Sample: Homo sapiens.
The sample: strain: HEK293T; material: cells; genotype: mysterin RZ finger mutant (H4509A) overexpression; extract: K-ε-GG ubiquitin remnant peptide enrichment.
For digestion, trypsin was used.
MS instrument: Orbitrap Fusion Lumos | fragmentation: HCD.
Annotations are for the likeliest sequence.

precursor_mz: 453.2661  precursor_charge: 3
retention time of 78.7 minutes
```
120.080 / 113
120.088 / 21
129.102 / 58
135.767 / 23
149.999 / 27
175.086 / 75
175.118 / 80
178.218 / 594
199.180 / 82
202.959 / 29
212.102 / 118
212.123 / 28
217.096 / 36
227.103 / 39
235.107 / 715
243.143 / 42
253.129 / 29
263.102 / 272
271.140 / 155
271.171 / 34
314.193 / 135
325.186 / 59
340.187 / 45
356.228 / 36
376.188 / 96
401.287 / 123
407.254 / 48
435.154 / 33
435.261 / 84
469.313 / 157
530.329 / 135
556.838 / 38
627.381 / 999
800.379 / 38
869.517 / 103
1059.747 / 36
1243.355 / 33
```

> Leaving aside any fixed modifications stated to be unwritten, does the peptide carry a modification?
Yes, it bears a diglycine remnant of ubiquitin on K5.

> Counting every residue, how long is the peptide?
The peptide is 10 residues long.

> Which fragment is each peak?
y5 at 627.381, a2 at 235.107, b2 at 263.102, internal-LLK(gg) at 469.313, y4 at 530.329, y5++ at 314.193, y3 at 401.287, imm. F at 120.080, y6 at 869.517, b3 at 376.188, y6++ at 435.261, y1 at 175.118, internal-PEL at 340.187, internal-PE at 227.103, internal-LK(gg) at 356.228, y2-NH3 at 271.171

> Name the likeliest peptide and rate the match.
#1 DFLLK(gg)PELLR | very high

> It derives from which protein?
ATP-dependent RNA helicase DDX39A (DDX39A, O00148), residues 48 to 57 (other genes whose proteins hold it: 1).

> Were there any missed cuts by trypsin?
No site was missed.